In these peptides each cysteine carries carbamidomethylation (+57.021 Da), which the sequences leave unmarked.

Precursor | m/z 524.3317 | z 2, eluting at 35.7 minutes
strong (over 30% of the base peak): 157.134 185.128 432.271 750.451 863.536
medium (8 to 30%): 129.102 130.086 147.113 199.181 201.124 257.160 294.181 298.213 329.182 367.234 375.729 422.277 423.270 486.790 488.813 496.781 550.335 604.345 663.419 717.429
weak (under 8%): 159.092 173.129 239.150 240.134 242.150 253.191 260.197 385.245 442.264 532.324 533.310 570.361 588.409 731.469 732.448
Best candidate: ALLSLQKFK (99%)
PTMs: none; Formula: C50H86N12O12; Precursor error: +0.0 ppm; Matched intensity: 86%; Bonds covered: 8 of 8; Precursor neutral mass: 1046.649 Da; Residues the ladder does not order: none
Identified fragments: 157.134 [a2] | 750.451 [y6] | 185.128 [b2] | 863.536 [y7] | 432.271 [y7²⁺] | 663.419 [y5] | 129.102 [y1-H2O] | 422.277 [y3] | 147.113 [y1] | 550.335 [y4] | 488.813 [y8²⁺] | 294.181 [y2] | 201.124 [int. LS] | 375.729 [y6²⁺] | 298.213 [b3] | 367.234 [b4-H2O] | 329.182 [int. SLQ] | 257.160 [int. QK] | 130.086 [y1-NH3] | 423.270 [y7-H2O²⁺] | 533.310 [y4-NH3] | 173.129 [int. LS-CO] | 385.245 [b4] | 242.150 [int. LQ] | 442.264 [int. LSLQ] | 532.324 [y4-H2O]

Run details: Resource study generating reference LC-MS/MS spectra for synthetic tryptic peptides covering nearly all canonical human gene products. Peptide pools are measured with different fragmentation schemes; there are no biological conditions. Experimental condition: run type: standard. Peptide fragmentation: HCD. Origin: chemical peptide synthesis.